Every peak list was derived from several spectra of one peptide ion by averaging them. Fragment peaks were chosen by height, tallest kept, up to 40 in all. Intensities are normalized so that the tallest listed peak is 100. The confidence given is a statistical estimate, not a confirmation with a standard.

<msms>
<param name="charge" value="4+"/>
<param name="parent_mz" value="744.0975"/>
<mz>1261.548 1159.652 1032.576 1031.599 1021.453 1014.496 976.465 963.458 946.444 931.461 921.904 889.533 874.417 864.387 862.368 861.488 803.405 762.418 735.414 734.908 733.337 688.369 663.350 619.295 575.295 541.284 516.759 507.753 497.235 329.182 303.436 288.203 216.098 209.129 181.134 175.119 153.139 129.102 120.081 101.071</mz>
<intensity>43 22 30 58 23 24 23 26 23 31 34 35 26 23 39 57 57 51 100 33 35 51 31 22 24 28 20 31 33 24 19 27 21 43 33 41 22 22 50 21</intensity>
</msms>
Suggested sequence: RPFSSLDQTVDEM[Oxidation]FDTLLENGSYHR (highly likely, 90%)
Mods: oxidation on M13
Chemical formula: C128H193N35O45S
Intensity explained: 32%
Order not fixed by the main ion series: R1-S5, L6-D7, E12-E19, G21-H24
Fragment annotation:
m/z 101.07: immonium Q
m/z 120.08: immonium F
m/z 175.12: y1+
m/z 329.18: int(QTV)
m/z 507.75: b9-H2O++
m/z 516.76: b9++
m/z 575.30: b5+
m/z 619.30: y5+
m/z 733.34: y6+
m/z 803.41: b7+
m/z 864.39: y14++
m/z 921.90: y15++
m/z 931.46: b8+
m/z 1014.50: b9-H2O+

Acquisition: Species of origin: Escherichia coli. Fragmentation = HCD.